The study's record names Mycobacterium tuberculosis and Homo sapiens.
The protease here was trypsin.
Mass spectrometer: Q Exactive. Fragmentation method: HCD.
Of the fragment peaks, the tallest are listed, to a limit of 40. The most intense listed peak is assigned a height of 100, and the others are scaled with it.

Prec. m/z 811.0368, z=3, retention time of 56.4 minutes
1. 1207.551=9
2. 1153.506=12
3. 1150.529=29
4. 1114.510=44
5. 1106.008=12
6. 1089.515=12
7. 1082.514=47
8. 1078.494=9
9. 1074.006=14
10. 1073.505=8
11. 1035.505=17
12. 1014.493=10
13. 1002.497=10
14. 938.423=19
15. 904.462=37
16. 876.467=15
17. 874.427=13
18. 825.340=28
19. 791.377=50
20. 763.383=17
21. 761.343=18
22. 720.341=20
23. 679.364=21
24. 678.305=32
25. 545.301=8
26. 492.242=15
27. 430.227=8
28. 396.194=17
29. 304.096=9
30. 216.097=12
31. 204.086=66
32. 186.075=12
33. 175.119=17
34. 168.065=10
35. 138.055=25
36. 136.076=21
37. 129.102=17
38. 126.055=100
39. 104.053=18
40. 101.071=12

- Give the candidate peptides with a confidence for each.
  {"YRGTAGNALMDGASQLM(+15.99)GEN(+203.08)R": "highly likely"}

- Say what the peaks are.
  101.071	imm(Q)
104.053	imm(M)
136.076	imm(Y)
175.119	y1
216.097	internal GAS
304.096	internal MDG
396.194	b8++
492.242	y2
678.305	y4
720.341	b7
761.343	y5-CH4SO
763.383	a8
791.377	b8
825.340	y5
874.427	y6-CH4SO
876.467	a9
904.462	b9
938.423	y6
1035.505	b10
1089.515	y8-CH4SO
1150.529	b11
1153.506	y8
1207.551	b12

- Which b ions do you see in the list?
  b7, b8, b9, b10, b11 and b12.